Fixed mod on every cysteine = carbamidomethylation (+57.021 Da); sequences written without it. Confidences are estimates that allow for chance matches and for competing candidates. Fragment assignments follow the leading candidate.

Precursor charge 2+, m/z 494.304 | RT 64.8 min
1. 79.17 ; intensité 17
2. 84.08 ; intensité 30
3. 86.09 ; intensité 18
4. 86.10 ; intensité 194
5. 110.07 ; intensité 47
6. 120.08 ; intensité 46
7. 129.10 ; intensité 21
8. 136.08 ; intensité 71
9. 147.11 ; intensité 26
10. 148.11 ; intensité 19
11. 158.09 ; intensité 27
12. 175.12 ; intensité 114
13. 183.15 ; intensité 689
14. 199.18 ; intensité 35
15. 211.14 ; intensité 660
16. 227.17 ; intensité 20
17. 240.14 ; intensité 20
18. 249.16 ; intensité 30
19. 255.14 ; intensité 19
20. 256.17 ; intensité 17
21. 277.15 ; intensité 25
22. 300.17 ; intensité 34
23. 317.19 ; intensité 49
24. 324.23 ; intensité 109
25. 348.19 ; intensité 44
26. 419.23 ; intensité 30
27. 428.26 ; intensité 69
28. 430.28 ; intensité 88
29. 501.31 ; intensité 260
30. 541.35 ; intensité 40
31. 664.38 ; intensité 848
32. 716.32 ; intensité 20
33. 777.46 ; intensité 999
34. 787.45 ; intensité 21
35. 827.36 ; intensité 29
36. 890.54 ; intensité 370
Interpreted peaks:
- y1, 175.12
- y3, 317.19
- y4, 430.28
- y5, 501.31
- y6, 664.38
- y7, 777.46
- y8, 890.54
- b2, 211.14
- b3, 324.23
- y1-NH3, 158.09
- y3-NH3, 300.17
- a2, 183.15
- LI-CO internal, 199.18
- LI internal, 227.17
- IY-CO internal, 249.16
- ALA internal, 256.17
- IY internal, 277.15
- IYA internal, 348.19
- YALA internal, 419.23
- Imm-L/I, 86.10
- Imm-Y, 136.08
Proposed sequence: PLIYALAAR [almost certain]
PTMs: none | Matched intensity: 91% | Bond coverage: 7 of 8 | Protein: Vesicle-associated membrane protein, putative (TGME49_230430, A0A125YLL7) | Protein positions: 2-10 | Residues the ladder does not order: none

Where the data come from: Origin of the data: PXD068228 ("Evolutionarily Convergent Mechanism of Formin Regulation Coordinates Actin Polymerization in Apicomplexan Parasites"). Sample source (organism): Toxoplasma gondii ME49. The sample: strain: ME49; extract: in-gel tryptic digest. The proteins had been digested by trypsin. Spectra were acquired on Orbitrap Eclipse.